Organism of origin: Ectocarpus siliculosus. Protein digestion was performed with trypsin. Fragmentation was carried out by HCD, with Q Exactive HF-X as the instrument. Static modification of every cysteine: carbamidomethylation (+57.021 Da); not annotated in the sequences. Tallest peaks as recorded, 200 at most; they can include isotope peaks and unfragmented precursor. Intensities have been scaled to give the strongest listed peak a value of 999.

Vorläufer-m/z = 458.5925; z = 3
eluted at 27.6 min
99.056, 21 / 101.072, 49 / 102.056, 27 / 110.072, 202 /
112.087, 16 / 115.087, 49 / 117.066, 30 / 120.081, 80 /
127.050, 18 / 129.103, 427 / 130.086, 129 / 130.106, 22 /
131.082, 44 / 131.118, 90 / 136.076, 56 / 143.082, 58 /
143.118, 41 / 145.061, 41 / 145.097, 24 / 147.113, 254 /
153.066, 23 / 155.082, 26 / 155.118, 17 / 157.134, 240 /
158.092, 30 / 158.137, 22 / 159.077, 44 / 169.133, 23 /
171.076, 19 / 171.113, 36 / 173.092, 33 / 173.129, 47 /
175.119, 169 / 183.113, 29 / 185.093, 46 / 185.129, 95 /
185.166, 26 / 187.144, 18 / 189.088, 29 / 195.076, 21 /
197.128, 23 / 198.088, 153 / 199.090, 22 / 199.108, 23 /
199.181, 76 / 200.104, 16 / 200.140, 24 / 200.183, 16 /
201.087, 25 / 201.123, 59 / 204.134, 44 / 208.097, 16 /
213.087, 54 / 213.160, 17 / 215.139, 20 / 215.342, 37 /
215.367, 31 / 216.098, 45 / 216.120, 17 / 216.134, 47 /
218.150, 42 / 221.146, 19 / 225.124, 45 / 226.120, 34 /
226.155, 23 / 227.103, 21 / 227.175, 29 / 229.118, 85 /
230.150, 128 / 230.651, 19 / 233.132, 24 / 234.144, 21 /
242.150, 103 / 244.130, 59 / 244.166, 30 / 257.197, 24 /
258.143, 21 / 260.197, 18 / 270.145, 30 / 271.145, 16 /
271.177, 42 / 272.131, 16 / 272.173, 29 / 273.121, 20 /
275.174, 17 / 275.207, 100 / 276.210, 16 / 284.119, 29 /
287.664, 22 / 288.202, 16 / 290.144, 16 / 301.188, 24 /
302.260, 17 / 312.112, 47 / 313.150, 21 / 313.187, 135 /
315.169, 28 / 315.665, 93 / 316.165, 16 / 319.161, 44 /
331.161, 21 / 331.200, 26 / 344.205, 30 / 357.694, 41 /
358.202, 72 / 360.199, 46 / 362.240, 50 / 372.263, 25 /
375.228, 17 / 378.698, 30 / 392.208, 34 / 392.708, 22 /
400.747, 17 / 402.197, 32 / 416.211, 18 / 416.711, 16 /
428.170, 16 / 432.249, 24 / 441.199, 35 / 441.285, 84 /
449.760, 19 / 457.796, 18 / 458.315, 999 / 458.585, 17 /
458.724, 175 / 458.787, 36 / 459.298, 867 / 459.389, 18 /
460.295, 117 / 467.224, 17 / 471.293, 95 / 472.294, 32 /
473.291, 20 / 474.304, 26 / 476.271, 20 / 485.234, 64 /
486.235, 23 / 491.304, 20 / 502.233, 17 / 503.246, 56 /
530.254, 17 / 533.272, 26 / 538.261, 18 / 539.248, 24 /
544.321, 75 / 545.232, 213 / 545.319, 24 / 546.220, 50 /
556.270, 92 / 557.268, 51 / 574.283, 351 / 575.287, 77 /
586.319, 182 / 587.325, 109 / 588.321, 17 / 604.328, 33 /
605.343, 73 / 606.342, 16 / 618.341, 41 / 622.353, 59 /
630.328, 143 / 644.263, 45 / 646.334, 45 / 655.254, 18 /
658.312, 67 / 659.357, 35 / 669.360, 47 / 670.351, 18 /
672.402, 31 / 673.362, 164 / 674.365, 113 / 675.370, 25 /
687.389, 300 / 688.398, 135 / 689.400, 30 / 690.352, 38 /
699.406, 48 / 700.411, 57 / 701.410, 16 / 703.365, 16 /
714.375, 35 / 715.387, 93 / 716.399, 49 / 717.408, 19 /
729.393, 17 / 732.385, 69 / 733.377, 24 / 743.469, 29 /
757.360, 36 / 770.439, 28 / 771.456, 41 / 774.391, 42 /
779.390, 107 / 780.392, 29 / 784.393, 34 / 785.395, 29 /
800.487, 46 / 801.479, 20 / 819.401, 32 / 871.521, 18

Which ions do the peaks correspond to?
y1+ +K (147.113), y2+ +K (275.207), y3+ +S (362.240), y4++ +P (230.150), y5++ +D (287.664), y6++ +L (344.205), y7+ +I (800.487), y7++ (400.747), y8+ +A (871.521), b2+ +KD (244.130), b3+ +S (331.161), b4+ +A (402.197), b5+ +T (503.246), b6+ +A (574.283), y1-H2O+ (129.103), y1-NH3+ (130.086), y2-H2O+ (257.197), y4-H2O+ (441.285), y4-H2O++ (221.146), b2-H2O+ (226.120), b2-NH3+ (227.103), b3-H2O+ (313.150), b5-H2O+ (485.234), b6-H2O+ (556.270), b7-H2O+ (669.360), a2+ (216.134), precursor++ (687.389), internal PSK (313.187), y1-H2O+ iso1 (130.106), y4++ iso1 (230.651), y2+ iso1 (276.210), b5-H2O+ iso1 (486.235), b6-H2O+ iso1 (557.268), b6+ iso1 (575.287)

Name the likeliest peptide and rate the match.
KDSATAILDPSKK
Probability: 0.99
Also possible: n/a

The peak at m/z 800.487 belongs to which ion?
The ion y7+ accounts for m/z 800.487: the last 7 residues (ILDPSKK), charge 1+.

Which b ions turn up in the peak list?
b2, b3, b4, b5 and b6.

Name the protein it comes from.
Uncharacterized protein (Esi_0010_0010, D8LBW0), residues 8 to 20.

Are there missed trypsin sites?
The sequence shows 2: after K1 and K12.